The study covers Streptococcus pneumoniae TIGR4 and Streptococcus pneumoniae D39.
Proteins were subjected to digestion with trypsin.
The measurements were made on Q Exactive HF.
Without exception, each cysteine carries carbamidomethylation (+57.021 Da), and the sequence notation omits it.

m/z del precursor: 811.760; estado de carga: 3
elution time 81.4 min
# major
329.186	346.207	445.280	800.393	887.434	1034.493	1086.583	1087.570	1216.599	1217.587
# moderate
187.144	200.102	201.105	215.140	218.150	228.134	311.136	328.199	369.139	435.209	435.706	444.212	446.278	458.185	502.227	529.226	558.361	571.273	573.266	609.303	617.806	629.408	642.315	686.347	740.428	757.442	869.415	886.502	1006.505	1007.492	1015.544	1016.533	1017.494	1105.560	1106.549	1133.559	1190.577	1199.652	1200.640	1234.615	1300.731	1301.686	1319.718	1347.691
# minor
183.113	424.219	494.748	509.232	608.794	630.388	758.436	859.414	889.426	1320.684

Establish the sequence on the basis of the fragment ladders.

From precursor m/z 811.760 and charge 3+, the neutral mass comes to 2432.258 Da.

Take water plus a proton (19.018) as the start and read the y series from the C-terminus:
y2 218.150: +199.132 = a gap, perhaps A + K
y3 346.207: +128.057 = Q
y4 445.280: +99.073 = V
y5 558.361: +113.081 = L/I
y6 629.408: +71.047 = A
y8 886.502: +257.094 = a gap, perhaps C(+57.02) + P, or E + Q
y9 1015.544: +129.042 = E
y10 1086.583: +71.039 = A
y11 1199.652: +113.069 = L/I
Remainder from the last y ion to MH+: 1233.61 = residues left unassigned

Series: b; read from: N-terminus; start: a proton (1.007):
b 502.227: +501.220 = residues left unassigned
b 573.266: +71.039 = A
b 686.347: +113.081 = L/I
b 800.393: +114.046 = N
b 887.434: +87.041 = S
b 1034.493: +147.059 = F
b 1133.559: +99.066 = V
b 1234.615: +101.056 = T
b 1347.691: +113.076 = L/I

These singly charged ions give only part of the sequence: <gap 501.220>ALNSFVTLAE<gap 257.094>ALVQ<gap 199.132>. Any L could be I.

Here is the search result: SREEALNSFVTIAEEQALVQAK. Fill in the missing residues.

- SREE: calculated 501.218, observed 501.220
- EQ: calculated 257.101, observed 257.094
- AK: calculated 199.132, observed 199.132
Calculated mass 2432.255 Da; observed 2432.258 Da.

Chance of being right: 99%
Fragment matches: 187.144 [int. TI-CO], 200.102 [int. QA], 215.140 [int. TI], 218.150 [y(2)], 228.134 [int. LN], 328.199 [y(3)-H2O], 329.186 [y(3)-NH3], 346.207 [y(3)], 435.209 [b(8)-H2O^2], 435.706 [b(8)-NH3^2], 444.212 [b(8)^2], 445.280 [y(4)], 502.227 [b(4)], 509.232 [b(9)-NH3^2], 558.361 [y(5)], 573.266 [b(5)], 608.794 [b(11)-H2O^2], 609.303 [b(11)-NH3^2], 617.806 [b(11)^2], 629.408 [y(6)], 686.347 [b(6)], 740.428 [y(7)-NH3], 800.393 [b(7)], 869.415 [b(8)-H2O], 886.502 [y(8)], 887.434 [b(8)], 1015.544 [y(9)], 1034.493 [b(9)], 1086.583 [y(10)], 1105.560 [a(10)], 1133.559 [b(10)], 1199.652 [y(11)], 1216.599 [b(11)-H2O], 1217.587 [b(11)-NH3], 1234.615 [b(11)], 1300.731 [y(12)], 1347.691 [b(12)]